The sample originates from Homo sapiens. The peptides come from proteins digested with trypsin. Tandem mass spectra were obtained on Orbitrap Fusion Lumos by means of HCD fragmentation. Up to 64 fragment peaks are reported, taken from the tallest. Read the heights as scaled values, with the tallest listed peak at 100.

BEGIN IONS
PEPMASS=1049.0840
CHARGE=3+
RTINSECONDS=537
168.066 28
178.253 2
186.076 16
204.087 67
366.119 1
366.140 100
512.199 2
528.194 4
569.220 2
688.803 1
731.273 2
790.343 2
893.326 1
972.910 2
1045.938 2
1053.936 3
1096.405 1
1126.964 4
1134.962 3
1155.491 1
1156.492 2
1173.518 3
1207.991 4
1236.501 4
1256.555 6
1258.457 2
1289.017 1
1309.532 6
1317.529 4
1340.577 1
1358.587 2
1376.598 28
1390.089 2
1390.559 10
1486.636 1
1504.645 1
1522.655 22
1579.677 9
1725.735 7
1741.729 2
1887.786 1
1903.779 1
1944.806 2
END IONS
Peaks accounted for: -
Potential peptides: unknown
Precursor neutral mass: 3144.230 Da